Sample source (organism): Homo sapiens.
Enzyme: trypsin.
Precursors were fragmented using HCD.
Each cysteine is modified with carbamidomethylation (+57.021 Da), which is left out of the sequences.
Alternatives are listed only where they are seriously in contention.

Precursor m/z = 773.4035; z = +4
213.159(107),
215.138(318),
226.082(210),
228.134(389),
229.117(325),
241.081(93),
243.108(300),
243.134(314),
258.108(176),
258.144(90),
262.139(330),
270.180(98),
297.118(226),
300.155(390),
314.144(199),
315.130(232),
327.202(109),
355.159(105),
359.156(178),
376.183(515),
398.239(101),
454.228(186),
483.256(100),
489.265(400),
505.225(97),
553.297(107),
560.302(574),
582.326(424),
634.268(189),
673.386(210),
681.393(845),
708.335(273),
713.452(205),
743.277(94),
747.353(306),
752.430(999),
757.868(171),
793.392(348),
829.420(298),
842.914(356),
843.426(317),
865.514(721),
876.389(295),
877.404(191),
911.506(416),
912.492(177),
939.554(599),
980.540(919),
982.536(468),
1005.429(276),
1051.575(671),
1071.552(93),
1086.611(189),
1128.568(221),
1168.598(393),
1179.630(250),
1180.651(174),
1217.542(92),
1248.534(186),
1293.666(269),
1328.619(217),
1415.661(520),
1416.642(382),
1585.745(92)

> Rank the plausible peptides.
KPEQVVALDAQNIVAVSCGEAHTLALNDK (0.99)

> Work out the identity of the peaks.
752.43: b7
980.54: b9
681.39: b6
865.51: b8
1051.58: b10
560.30: y5
1415.66: y13
376.18: y3
982.54: y9
582.33: b5
911.51: y8
489.27: y4
1168.60: y11
300.16: int ALD
228.13: int QV
842.91: y16(2+)
793.39: y15(2+)
262.14: y2
229.12: int LD
215.14: int TL
243.11: int QN
708.34: y13(2+)
1293.67: b12
1179.63: b11
315.13: int DAQ
1328.62: y12
673.39: y6
314.14: int AQN
454.23: int PEQV
359.16: y3-NH3
258.11: int EQ
757.87: y14(2+)
327.20: a3
553.30: int PEQVV
213.16: int IV
355.16: int PEQ
398.24: int QVVA
483.26: b4
270.18: int VVA
1585.75: y15
258.14: int AVS

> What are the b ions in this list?
b4, b5, b6, b7, b8, b9, b10, b11 and b12.

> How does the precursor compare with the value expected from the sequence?
Compared with the calculated m/z (773.4027), the error amounts to +1.1 ppm.

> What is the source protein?
Probable E3 ubiquitin-protein ligase HERC4 (HERC4, Q5GLZ8), residues 74 to 102.

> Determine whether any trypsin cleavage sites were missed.
Missed cleavages: none.